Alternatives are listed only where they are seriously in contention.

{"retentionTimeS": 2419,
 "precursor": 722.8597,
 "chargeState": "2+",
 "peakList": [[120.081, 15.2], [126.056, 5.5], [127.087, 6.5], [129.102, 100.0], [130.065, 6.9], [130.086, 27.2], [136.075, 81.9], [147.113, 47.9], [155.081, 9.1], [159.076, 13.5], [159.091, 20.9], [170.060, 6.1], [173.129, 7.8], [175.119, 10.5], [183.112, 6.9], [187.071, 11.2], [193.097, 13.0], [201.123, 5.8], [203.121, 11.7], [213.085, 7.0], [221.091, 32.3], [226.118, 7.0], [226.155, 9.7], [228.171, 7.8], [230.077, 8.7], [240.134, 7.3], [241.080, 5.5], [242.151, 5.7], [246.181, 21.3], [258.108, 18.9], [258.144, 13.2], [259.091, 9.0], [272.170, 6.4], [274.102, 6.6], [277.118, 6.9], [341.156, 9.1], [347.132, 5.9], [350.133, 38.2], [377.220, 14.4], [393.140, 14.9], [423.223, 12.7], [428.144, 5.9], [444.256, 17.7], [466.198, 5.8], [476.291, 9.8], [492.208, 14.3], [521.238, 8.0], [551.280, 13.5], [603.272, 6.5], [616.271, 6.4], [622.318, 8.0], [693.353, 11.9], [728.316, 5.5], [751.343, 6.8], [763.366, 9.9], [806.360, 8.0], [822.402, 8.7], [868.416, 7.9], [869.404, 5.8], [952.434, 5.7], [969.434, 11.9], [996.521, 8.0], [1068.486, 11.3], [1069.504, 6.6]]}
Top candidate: YGEVKNDYVMVK, confident
PTMs: none
Theoretical neutral mass: 1443.7068 Da
Error: -1.4 ppm
Bond coverage: 9 of 11
Order not shown by the fragments: Y1-G2, N6-D7
Labelled peaks:
ion	m/z
y1-18	129.102
y1-17	130.086
imm(Y)	136.075
y1	147.113
a2	193.097
b2	221.091
y2-18	228.171
y2	246.181
b3	350.133
y3	377.220
int NDY	393.140
y4	476.291
int NDYV	492.208
y5-17	622.318
b7	806.360
y7	868.416
b8	969.434
y8	996.521
b9	1068.486

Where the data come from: Conditions of this sample: material: conidial surface peptides (trypsin shaving); medium: potato dextrose agar. Protease for the digest: trypsin. The instrument used was Q Exactive HF.